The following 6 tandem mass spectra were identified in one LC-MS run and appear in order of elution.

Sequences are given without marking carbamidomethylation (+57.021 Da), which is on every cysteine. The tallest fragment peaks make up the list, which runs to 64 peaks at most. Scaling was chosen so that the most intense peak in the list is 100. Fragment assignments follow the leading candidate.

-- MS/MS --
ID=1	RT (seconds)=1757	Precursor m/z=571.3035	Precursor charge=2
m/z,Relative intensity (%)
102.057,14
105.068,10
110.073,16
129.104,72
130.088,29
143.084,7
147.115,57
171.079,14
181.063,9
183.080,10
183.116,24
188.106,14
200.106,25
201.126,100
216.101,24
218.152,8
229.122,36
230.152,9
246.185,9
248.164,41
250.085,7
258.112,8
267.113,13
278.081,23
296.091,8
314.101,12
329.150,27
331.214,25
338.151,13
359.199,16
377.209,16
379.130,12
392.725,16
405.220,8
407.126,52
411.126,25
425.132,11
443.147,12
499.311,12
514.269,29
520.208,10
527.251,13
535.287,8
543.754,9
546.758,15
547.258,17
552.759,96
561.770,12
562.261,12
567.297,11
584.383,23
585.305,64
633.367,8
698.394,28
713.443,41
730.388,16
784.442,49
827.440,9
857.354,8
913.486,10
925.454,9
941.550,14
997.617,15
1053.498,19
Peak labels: 147.115 y1 +K, 218.152 y2 +A, 784.442 y7, 392.725 y7^2, 913.486 y8 +E, 229.122 b2 +DI, 129.104 y1-H2O, 130.088 y1-NH3, 201.126 a2, 567.297 int PNQQV, 102.057 immonium E
Candidate: DIEPNQQVAK
Estimated probability: 90%
Bonds covered: 4 of 9 | Measured neutral mass: 1140.592 Da

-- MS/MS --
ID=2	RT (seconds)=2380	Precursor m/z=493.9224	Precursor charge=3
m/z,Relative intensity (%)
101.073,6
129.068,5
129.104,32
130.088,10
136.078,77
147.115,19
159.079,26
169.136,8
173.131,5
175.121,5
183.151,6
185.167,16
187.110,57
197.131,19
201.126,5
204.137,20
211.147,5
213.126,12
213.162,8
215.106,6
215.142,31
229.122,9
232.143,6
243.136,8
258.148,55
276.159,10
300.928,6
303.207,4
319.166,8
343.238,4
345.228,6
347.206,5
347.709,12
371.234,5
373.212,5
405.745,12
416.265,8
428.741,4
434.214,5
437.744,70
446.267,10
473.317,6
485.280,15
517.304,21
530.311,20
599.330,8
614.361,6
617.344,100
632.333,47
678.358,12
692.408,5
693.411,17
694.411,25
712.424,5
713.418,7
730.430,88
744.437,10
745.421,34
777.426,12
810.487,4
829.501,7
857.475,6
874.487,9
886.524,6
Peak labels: 147.115 y1 +K, 204.137 y2 +G, 319.166 y3 +D, 744.437 y7, 215.106 b2 +DV, 129.104 y1-H2O, 130.088 y1-NH3, 187.110 a2, 101.073 immonium Q, 136.078 immonium Y
Candidate: DVDDYKAQIIDGK
Estimated probability: 90%
Bonds covered: 5 of 12 | Measured neutral mass: 1478.745 Da
Likely also present: TGVISNALGR/2 at m/z 494.29, with 159.079 b2, 175.121 y1, 232.143 y2, 258.148 b3, 345.228 y3, 371.234 b4, 416.265 y4, 530.311 y5, 617.344 y6, 730.430 y7, 829.501 y8, 886.524 y9

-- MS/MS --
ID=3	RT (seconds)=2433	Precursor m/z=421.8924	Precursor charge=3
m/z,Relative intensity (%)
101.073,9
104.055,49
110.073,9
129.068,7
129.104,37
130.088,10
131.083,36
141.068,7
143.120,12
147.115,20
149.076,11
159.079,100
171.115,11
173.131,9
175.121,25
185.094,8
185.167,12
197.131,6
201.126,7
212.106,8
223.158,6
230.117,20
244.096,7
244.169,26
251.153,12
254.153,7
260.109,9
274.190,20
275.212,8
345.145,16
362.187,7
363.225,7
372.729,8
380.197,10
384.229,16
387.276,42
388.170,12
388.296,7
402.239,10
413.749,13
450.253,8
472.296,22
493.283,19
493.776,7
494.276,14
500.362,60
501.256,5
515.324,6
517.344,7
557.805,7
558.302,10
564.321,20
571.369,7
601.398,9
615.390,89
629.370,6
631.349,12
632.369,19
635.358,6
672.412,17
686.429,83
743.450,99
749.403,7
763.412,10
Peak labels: 147.115 y1 +K, 275.212 y2 +K, 388.296 y3 +L, 517.344 y4 +E, 632.369 y5 +D, 763.412 y6 +M, 260.109 b2 +MQ, 388.170 b3 +Q, 501.256 b4 +L, 129.104 y1-H2O, 130.088 y1-NH3, 493.776 y8-H2O^2, 557.805 y9-H2O^2, 558.302 y9-NH3^2, 101.073 immonium Q, 104.055 immonium M
Candidate: MQQLMDELKK
Estimated probability: 99%
Bonds covered: 8 of 9 | Measured neutral mass: 1262.655 Da
Likely also present: HIELAANIGTPK/3 at m/z 421.91, with 244.169 y2, 251.153 b2, 380.197 b3, 402.239 y4, 493.283 b4, 515.324 y5, 564.321 b5, 629.370 y6, 635.358 b6, 749.403 b7

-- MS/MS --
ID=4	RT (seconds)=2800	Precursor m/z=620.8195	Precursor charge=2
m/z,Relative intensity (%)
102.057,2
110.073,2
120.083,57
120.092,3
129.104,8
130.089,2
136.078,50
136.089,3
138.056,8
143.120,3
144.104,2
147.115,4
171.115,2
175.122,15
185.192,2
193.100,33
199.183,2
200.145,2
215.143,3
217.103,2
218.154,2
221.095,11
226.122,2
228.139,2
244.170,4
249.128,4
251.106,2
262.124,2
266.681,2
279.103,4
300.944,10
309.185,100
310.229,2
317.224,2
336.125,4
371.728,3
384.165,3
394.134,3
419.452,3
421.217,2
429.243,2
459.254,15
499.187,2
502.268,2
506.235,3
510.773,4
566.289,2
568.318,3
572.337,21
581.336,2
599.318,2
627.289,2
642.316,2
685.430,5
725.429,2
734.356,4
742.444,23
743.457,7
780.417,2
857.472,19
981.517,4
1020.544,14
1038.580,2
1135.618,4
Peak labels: 175.122 y1 +R, 459.254 y3 +FH, 572.337 y4 +I, 685.430 y5 +I, 742.444 y6 +G, 371.728 y6^2, 857.472 y7 +D, 429.243 y7^2, 1020.544 y8 +Y, 510.773 y8^2, 221.095 b2 +GY, 384.165 b3 +Y, 499.187 b4 +D, 725.429 y6-NH3, 502.268 y8-NH3^2, 193.100 a2, 143.120 int GI-CO, 171.115 int GI, 251.106 int YD-CO, 279.103 int YD, 336.125 int YDG, 110.073 immonium H, 120.083 immonium F, 136.078 immonium Y
Candidate: GYYDGIIFHR
Estimated probability: 95%
Bonds covered: 7 of 9 | Measured neutral mass: 1239.624 Da

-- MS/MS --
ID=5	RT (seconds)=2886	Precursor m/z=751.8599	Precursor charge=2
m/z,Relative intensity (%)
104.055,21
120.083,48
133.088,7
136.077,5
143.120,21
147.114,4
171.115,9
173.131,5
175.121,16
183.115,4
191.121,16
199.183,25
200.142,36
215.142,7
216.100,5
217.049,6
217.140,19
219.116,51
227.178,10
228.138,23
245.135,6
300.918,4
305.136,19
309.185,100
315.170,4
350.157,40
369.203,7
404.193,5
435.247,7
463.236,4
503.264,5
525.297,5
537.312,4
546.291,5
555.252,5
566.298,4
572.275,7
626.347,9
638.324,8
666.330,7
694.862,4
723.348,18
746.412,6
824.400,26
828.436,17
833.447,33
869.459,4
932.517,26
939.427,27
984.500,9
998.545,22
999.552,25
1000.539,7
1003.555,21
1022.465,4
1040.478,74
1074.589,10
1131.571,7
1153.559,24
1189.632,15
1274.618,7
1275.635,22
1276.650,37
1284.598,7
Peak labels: 175.121 y1 +R, 404.193 y3 +ND, 503.264 y4 +V, 666.330 y5 +Y, 723.348 y6 +G, 824.400 y7 +T, 939.427 y8 +D, 1040.478 y9 +T, 1153.559 y10 +I, 1284.598 y11 +M, 219.116 b2 +FA, 350.157 b3 +M, 463.236 b4 +I, 1022.465 y9-H2O, 191.121 a2, 435.247 a4, 104.055 immonium M, 120.083 immonium F, 136.077 immonium Y
Candidate: FAMITDTGYVNDR
Estimated probability: 99%
Bonds covered: 10 of 12 | Measured neutral mass: 1501.705 Da
Likely also present: NLSDAAVSTVEIER/2 at m/z 752.40, with 228.138 b2, 315.170 b3, 546.291 y4, 572.275 b6, 746.412 y6, 833.447 y7, 932.517 y8, 1003.555 y9, 1074.589 y10, 1276.650 y12

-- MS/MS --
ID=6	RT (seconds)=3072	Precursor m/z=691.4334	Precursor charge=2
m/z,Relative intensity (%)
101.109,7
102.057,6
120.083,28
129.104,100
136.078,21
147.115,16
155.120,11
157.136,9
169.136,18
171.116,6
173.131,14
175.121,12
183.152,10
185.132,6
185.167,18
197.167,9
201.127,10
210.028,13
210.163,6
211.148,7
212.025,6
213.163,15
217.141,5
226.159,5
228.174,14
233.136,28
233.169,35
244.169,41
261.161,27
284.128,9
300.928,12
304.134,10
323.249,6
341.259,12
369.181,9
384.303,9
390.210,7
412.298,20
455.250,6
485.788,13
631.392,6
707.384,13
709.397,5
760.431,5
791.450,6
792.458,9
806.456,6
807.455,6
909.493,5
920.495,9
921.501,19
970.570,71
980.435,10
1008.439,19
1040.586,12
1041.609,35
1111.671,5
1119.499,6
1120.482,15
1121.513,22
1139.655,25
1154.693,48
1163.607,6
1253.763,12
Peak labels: 175.121 y1 +R, 631.392 y5, 760.431 y6 +E, 970.570 y8 +PL, 485.788 y8^2, 1041.609 y9 +A, 1154.693 y10 +I, 1253.763 y11 +V, 228.174 b2 +KV, 341.259 b3 +I, 412.298 b4 +A, 210.163 b2-H2O, 211.148 b2-NH3, 323.249 b3-H2O, 101.109 a1, 384.303 a4, 102.057 immonium E
Candidate: KVIAPLELELTR
Estimated probability: 99%
Bonds covered: 7 of 11 | Measured neutral mass: 1380.852 Da

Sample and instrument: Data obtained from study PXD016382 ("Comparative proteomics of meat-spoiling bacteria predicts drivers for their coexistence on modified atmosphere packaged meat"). Cleaved with trypsin. Run on Q Exactive HF-X, fragmented with HCD.